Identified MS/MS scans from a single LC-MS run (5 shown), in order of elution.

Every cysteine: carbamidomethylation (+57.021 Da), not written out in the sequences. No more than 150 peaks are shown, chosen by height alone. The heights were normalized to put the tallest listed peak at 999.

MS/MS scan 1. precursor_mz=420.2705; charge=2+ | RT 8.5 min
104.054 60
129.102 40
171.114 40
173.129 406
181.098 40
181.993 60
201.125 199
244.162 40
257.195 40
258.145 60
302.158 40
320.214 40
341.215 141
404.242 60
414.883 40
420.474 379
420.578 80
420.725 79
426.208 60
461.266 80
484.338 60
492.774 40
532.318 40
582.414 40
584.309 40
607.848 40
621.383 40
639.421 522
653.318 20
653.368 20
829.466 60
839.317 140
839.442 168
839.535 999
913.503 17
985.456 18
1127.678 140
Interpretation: SIGIKPPK
How sure: 0.95
Peak identities:
129.102,y1-H2O
173.129,a2
201.125,b2
244.162,y2
258.145,b3
320.214,y6^2
341.215,y3
639.421,y6
839.535,precursor

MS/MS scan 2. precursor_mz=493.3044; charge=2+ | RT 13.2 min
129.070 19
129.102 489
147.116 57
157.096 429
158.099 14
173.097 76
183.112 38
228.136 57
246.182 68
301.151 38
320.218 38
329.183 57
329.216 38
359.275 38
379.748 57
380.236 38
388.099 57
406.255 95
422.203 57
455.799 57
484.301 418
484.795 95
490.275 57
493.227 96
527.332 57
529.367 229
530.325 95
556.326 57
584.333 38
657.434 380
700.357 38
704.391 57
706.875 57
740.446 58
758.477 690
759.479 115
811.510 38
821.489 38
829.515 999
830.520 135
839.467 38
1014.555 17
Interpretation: GVATQVAIVK
How sure: 0.99
Peak identities:
129.102,a2
147.116,y1
157.096,b2
158.099,b2+i
228.136,b3
246.182,y2
301.151,ATQ internal
329.183,b4
329.216,y6^2
379.748,y7^2
406.255,y8-H2O^2
455.799,y9-H2O^2
484.301,precursor-H2O^2
484.795,precursor-NH3^2
529.367,y5
657.434,y6
740.446,b8
758.477,y7
759.479,y7+i
811.510,y8-H2O
821.489,b9-H2O
829.515,y8
830.520,y8+i

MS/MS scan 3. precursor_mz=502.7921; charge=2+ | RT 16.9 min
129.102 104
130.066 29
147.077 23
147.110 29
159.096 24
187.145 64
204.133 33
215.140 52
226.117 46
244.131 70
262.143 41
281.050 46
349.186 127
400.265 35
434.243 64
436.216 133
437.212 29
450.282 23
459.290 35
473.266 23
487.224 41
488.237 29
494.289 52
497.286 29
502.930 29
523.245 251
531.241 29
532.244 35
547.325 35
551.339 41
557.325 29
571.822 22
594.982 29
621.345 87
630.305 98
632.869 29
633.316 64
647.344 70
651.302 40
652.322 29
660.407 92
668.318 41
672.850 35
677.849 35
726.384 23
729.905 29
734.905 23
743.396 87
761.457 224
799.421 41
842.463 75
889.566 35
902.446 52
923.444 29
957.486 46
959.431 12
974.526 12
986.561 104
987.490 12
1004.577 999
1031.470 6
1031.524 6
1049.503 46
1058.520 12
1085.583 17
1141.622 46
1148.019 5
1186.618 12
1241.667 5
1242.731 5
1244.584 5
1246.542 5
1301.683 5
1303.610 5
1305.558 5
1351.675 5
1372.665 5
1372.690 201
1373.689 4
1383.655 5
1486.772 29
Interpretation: DKTLITWK
How sure: 0.90
Peak identities:
129.102,y1-H2O
226.117,b2-H2O
244.131,b2
434.243,y3
494.289,precursor-NH3^2
547.325,y4
660.407,y5
761.457,y6
889.566,y7
1004.577,precursor

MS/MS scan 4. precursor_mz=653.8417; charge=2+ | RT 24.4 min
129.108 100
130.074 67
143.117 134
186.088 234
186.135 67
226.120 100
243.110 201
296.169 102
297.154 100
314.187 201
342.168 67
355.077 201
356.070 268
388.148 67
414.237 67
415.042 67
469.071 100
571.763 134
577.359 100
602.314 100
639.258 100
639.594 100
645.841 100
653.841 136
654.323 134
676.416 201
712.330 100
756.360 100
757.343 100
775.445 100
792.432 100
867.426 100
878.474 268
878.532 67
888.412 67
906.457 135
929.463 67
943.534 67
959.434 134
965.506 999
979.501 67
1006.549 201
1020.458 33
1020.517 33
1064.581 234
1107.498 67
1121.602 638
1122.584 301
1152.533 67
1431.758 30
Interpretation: GQGVSSDVAAFIR
How sure: 0.90
Peak identities:
186.088,b2
243.110,b3
653.841,precursor^2
676.416,y6
712.330,b8-H2O
878.474,y8
965.506,y9
1064.581,y10
1121.602,y11

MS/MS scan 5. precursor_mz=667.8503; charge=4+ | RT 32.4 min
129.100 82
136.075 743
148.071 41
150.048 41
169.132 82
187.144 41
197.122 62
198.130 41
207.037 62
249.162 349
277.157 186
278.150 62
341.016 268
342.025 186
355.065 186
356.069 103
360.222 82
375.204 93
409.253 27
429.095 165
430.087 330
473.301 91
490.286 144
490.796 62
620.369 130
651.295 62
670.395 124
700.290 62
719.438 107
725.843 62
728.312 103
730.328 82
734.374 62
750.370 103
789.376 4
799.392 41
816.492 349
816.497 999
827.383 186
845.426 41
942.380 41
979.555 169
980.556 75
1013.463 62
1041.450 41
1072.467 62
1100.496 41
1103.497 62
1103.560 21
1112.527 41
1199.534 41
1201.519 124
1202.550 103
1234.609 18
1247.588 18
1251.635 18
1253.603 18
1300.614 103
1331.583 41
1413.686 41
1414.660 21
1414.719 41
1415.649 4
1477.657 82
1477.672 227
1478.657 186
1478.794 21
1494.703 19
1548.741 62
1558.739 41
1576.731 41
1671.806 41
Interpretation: YLTSADVKPEEDEVLYPVFLNVK
How sure: 0.99
Peak identities:
136.075,imm(Y)
249.162,a2
277.157,b2
360.222,y3
375.204,FLN internal
473.301,y4
490.286,y8^2
620.369,y5
651.295,b6
719.438,y6
730.328,b13-H2O^2
750.370,b7
816.497,y7
845.426,b15^2
979.555,y8
980.556,y8+i
1331.583,b12-NH3
1477.672,b13
1548.741,a14
1558.739,b14-H2O
1576.731,b14
1671.806,b15-H2O

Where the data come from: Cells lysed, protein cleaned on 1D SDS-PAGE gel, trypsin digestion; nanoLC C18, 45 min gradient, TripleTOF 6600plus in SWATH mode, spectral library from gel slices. The sample: organism: Schwanniomyces etchellsii; strain: CECT 11406; material: yeast cells. The enzyme used for digestion was trypsin. Instrument used: TripleTOF 6600+.